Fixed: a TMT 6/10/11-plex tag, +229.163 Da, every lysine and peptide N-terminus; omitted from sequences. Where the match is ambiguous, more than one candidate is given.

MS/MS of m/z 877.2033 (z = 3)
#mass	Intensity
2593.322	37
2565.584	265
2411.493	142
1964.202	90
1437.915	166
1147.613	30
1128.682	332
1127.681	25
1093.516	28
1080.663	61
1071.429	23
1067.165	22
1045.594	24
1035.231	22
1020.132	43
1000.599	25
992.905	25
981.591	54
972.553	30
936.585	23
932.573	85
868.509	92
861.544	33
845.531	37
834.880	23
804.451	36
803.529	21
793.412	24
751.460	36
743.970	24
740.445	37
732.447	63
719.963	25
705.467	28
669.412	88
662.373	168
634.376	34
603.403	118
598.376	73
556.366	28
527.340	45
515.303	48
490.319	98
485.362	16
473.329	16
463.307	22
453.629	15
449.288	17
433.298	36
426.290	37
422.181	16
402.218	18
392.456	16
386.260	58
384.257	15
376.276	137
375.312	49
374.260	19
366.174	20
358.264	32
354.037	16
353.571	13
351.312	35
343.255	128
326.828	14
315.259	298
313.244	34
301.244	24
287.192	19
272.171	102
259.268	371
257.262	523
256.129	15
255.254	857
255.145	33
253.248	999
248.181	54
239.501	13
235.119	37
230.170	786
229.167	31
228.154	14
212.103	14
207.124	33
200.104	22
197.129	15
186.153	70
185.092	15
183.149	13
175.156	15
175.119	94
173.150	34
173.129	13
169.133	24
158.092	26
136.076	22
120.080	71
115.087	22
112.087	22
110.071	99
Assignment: IM(+15.99)TAAAQLVKPVSLELGGK
Chance of being right: 0.99
Formula: C110[13C]12H212N25[15N]3O32S | Monoisotopic mass: 2628.5857 Da | Error: +0.9 ppm | Matched intensity: 37% | Protein match: Aminoaldehyde dehydrogenase 2, peroxisomal (AMADH2, Q93YB2) | Species: Pisum sativum
Peaks accounted for: 376.28 y_1, 433.30 y_2, 490.32 y_3, 603.40 y_4, 732.45 y_5, 845.53 y_6, 932.57 y_7, 1128.68 y_9, 1020.13 y_16^2, 343.26 b_1, 662.37 b_4, 804.45 b_6, 1045.59 b_8, 751.46 b_10^2, 358.26 y_1-18, 426.29 b_2-64, 527.34 b_3-64, 598.38 b_4-64, 669.41 b_5-64, 868.51 b_7-64, 981.59 b_8-64, 1080.66 b_9-64, 1437.92 b_10-64, 315.26 a_1, 634.38 a_4, 230.17 whole tag

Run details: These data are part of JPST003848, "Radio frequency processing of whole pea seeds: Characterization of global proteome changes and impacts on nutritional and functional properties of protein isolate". Sample source (organism): Lathyrus oleraceus subsp. oleraceus. Sample details: material: seed protein isolate. Cleaved with trypsin. The mass spectrometer was Q Exactive.